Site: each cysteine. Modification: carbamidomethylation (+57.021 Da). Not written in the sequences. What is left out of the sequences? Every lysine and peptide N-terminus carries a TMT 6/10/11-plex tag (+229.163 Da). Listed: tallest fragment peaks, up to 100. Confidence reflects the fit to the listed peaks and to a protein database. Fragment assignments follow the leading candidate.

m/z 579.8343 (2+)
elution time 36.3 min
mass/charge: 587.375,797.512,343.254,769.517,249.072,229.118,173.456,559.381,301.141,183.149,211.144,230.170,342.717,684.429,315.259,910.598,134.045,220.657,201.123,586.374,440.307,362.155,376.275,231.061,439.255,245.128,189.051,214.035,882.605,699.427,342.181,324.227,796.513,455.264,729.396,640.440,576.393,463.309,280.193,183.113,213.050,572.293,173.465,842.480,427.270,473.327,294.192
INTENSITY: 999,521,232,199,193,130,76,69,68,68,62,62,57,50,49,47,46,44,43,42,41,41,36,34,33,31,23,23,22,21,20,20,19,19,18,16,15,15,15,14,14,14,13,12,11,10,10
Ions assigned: 134.05 y1; 183.15 internal PI-CO; 201.12 internal ID-CO; 211.14 internal PI; 229.12 internal ID; 230.17 tag ion; 231.06 y2-H2O; 245.13 internal PF; 249.07 y2; 315.26 a1; 324.23 internal PII; 342.18 internal PFP; 343.25 b1; 362.16 y3; 439.26 internal PIID; 440.31 b2; 455.26 internal PFPI; 559.38 a3; 572.29 y5; 587.38 b3; 684.43 b4; 769.52 a5; 797.51 b5; 882.61 a6; 910.60 b6
First choice: LPFPIIDD, secure, 99%
Mods: only the fixed ones
Formula: C53[13C]4H88N9[15N]O15
Theoretical neutral mass: 1157.6535 Da
Share of listed intensity explained: 84%
Backbone bonds with an ion: 7 of 7
Protein: Peroxiredoxin-6 (PRDX6, P30041)
Protein positions: 98-105
Termini: one end was not made by the enzyme
Residues whose order the peaks leave open: none

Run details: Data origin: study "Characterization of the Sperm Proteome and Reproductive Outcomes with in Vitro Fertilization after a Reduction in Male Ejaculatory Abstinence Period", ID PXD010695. Taxonomy: Homo sapiens. Experimental condition: material: sperm from semen; clinical group: normal. Enzymatic digestion was performed using trypsin. Instrument: Orbitrap Fusion (fragmentation by HCD).